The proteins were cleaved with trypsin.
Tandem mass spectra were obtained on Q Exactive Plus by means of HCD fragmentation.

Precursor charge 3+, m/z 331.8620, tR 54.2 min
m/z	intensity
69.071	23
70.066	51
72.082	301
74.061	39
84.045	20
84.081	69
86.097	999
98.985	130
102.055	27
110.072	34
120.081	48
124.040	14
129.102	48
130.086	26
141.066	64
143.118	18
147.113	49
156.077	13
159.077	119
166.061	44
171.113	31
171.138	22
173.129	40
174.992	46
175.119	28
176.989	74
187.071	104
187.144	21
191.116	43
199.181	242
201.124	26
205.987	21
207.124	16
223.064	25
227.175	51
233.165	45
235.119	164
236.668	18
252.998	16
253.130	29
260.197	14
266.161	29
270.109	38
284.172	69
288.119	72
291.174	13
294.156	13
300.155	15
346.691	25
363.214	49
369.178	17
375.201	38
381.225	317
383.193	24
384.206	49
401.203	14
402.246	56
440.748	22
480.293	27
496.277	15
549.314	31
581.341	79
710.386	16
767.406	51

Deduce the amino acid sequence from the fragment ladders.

With m/z 331.8620 and charge 3+, the precursor has a neutral mass of 992.564 Da.

Stepping through the y ions from the C-terminus, beginning from water plus a proton (19.018):
y1 147.113: +128.095 = K
y2 284.172: +137.059 = H
y3 381.225: +97.053 = P
y4 480.293: +99.068 = V
y5 581.341: +101.048 = T
y6 710.386: +129.045 = E
y7 767.406: +57.020 = G
Gap from the last y ion to MH+: 226.17 = a gap consistent with L/I + L/I

Partial sequence: {226.17}GETVPHK.

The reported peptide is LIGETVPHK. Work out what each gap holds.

LI accounts for the 226.17 gap (calc. 226.168).
Total: 992.565 Da calculated, 992.564 Da from the precursor.

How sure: 0.99
Fragment matches: 147.113 y(1)+ +K, 74.061 y(1)++, 284.172 y(2)+ +H, 381.225 y(3)+ +P, 191.116 y(3)++, 480.293 y(4)+ +V, 581.341 y(5)+ +T, 291.174 y(5)++, 710.386 y(6)+ +E, 767.406 y(7)+ +G, 384.206 y(7)++, 440.748 y(8)++ +I, 227.175 b(2)+ +LI, 129.102 y(1)-H2O+, 130.086 y(1)-NH3+, 266.161 y(2)-H2O+, 363.214 y(3)-H2O+, 346.691 y(6)-H2O++, 375.201 y(7)-H2O++, 496.277 b(5)-H2O+, 199.181 a(2)+, 143.118 int. IG-CO, 159.077 int. GE-CO, 171.113 int. IG, 173.129 int. TV-CO, 187.071 int. GE, 201.124 int. TV, 207.124 int. PH-CO, 235.119 int. PH, 270.109 int. GET-H2O, 288.119 int. GET, 300.155 int. IGE, 401.203 int. IGET, 70.066 imm P, 72.082 imm V, 84.045 imm E-H2O, 84.081 imm K-NH3, 86.097 imm L/I, 102.055 imm E, 110.072 imm H